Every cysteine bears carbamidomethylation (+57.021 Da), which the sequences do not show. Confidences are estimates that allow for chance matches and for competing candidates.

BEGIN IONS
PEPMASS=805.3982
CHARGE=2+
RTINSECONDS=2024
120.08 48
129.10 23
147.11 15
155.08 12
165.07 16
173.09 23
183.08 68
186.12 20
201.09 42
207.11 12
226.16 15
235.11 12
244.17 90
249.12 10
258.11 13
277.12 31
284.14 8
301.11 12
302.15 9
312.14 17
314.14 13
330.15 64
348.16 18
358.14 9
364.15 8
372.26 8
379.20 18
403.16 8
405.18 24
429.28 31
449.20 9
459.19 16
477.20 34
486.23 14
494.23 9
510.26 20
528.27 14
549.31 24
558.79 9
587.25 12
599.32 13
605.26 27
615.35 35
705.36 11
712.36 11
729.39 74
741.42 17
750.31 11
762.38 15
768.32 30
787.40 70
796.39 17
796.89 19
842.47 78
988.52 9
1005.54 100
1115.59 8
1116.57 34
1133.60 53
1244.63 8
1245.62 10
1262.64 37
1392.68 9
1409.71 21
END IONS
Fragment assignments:
1005.54	y9
244.17	y2
842.47	y8
729.39	y7
183.08	b2-H2O
330.15	b3-H2O
1133.60	y10
120.08	imm. F
201.09	b2
1262.64	y11
615.35	y6
1116.57	y10-NH3
477.20	b4
429.28	y4
277.12	int FE
768.32	b6
605.26	b5
405.18	int FEQ
129.10	y1-H2O
173.09	a2
1409.71	y12
186.12	int GK
796.89	prec-H2O++ isotope
348.16	b3
796.39	prec-H2O++
459.19	b4-H2O
147.11	y1
226.16	y2-H2O
258.11	int EQ
301.11	int NGE
587.25	b5-H2O
207.11	int SF-CO
235.11	int SF
750.31	b6-H2O
705.36	y12++
712.36	y7-NH3
249.12	int FE-CO
1245.62	y11-NH3
449.20	a4
988.52	y9-NH3
358.14	int NGEG
1392.68	y12-NH3
558.79	y10-NH3++
372.26	y3
1244.63	y11-H2O
364.15	int SFE
1115.59	y10-H2O
Candidate: (ac)-ASFEQYLNGEGKPK (0.85) or another sequence or form (0.15)
Modified residues: acetylation on the N-terminus
Calculated mass: 1608.7784 Da
Backbone bonds with an ion: 11 of 13
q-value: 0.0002

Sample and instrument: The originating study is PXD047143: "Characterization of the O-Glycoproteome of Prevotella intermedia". The sample comes from Prevotella intermedia ATCC 25611 = DSM 20706. The sample: strain: ATCC 25611. Digestion protease: trypsin. Source instrument: Orbitrap Fusion Lumos.